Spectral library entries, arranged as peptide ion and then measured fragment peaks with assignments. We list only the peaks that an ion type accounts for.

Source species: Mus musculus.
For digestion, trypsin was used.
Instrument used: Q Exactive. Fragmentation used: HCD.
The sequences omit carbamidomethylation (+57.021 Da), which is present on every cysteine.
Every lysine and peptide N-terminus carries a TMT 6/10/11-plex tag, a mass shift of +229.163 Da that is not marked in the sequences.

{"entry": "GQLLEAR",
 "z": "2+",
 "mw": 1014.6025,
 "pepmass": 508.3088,
 "data": [[101.071, 3, "Q immonium"], [102.055, 12, "E immonium"], [112.087, 11, "R-NH3 immonium"], [157.108, 3, "y1-H2O"], [158.092, 28, "y1-NH3"], [175.119, 69, "y1"], [227.175, 2, "internal LL"], [229.129, 18, "y2-NH3"], [230.170, 43, "cleaved tag"], [242.149, 2, "internal QL"], [243.134, 3, "internal LE"], [246.156, 100, "y2"], [259.196, 2, "a1"], [287.191, 9, "b1"], [375.198, 3, "y3"], [387.255, 8, "a2"], [415.249, 40, "b2"], [471.255, 2, "y4-NH3"], [488.283, 3, "y4"], [499.794, 2, "p-NH3++"], [500.342, 14, "a3"], [528.333, 59, "b3"], [601.365, 5, "y5"], [613.422, 8, "a4"], [641.417, 37, "b4"], [729.424, 3, "y6"], [742.465, 10, "a5"], [770.459, 40, "b5"], [841.495, 2, "b6"]]}
Assignment confidence: firm, 99%

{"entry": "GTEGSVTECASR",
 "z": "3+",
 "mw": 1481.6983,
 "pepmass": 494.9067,
 "data": [[102.055, 31, "E immonium"], [133.043, 32, "C(cam) immonium"], [158.092, 17, "y1-NH3"], [175.119, 51, "y1"], [203.103, 22, "internal TE-CO"], [230.170, 24, "cleaved tag"], [231.097, 13, "internal TE"], [262.151, 20, "y2"], [333.189, 26, "y3"], [388.240, 24, "b2"], [493.219, 68, "y4"], [517.283, 35, "b3"], [574.303, 56, "b4"], [622.262, 38, "y5"], [633.341, 58, "a5"], [643.325, 63, "b5-H2O"], [661.336, 100, "b5"], [723.309, 89, "y6"], [732.407, 13, "a6"], [760.403, 11, "b6"], [822.378, 11, "y7"]]}
Assignment confidence: firm, 99%

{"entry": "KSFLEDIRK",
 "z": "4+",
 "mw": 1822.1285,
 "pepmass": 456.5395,
 "data": [[102.055, 2, "E immonium"], [112.087, 1, "R-NH3 immonium"], [120.081, 4, "F immonium"], [230.170, 41, "cleaved tag"], [258.180, 2, "y2-NH3++"], [266.692, 3, "y2++"], [270.192, 4, "internal IR"], [294.217, 2, "b1++"], [314.720, 4, "y3-NH3++"], [323.234, 100, "y3++"], [337.733, 4, "b2++"], [376.275, 20, "y1"], [380.747, 2, "y4++"], [411.267, 11, "b3++"], [467.809, 6, "b4++"], [515.350, 7, "y2-NH3"], [532.330, 9, "b5++"], [589.844, 46, "b6++"]]}
Assignment confidence: firm, 99%